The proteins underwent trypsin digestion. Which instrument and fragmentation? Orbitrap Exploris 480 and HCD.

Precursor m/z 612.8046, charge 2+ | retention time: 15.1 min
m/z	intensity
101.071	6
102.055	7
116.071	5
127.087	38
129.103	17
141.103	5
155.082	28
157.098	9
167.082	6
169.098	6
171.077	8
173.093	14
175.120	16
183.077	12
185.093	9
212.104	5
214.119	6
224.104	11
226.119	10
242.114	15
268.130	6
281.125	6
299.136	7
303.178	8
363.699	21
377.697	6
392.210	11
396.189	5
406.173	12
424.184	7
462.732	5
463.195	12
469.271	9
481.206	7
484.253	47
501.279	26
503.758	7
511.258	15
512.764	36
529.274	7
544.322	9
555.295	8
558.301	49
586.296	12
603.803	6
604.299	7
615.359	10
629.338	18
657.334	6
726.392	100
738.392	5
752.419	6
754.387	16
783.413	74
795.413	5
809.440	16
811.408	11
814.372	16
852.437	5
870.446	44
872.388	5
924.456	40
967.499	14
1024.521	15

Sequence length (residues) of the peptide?
It contains 14 residues.

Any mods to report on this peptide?
No, nothing to report.

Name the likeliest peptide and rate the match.
EAGPSGPAGPTGAR - very strong, 99%

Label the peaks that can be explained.
m/z 175.120: y1+
m/z 303.178: y3+
m/z 501.279: y5+
m/z 558.301: y6+
m/z 629.338: y7+
m/z 726.392: y8+
m/z 363.699: y8++
m/z 783.413: y9+
m/z 392.210: y9++
m/z 870.446: y10+
m/z 967.499: y11+
m/z 484.253: y11++
m/z 1024.521: y12+
m/z 512.764: y12++
m/z 852.437: y10-H2O+
m/z 503.758: y12-H2O++
m/z 183.077: b2-H2O+
m/z 424.184: b5-H2O+
m/z 481.206: b6-H2O+
m/z 102.055: a1+
m/z 173.093: a2+
m/z 603.803: precursor-H2O++
m/z 127.087: internal GP-CO
m/z 141.103: internal PA-CO
m/z 155.082: internal GP
m/z 157.098: internal PS-CO
m/z 167.082: internal PS-H2O
m/z 169.098: internal PA
m/z 185.093: internal PS
m/z 224.104: internal GPS-H2O
m/z 226.119: internal AGP
m/z 242.114: internal GPS
m/z 299.136: internal GPSG

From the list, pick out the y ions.
y1, y3, y5, y6, y7, y8, y9, y10, y11 and y12.

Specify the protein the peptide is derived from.
Collagen type I alpha 1 chain (COL1A1, A0A8C8Y4U8, Panthera leo), residues 780 to 793; the same sequence is also encoded elsewhere (other genes: 2).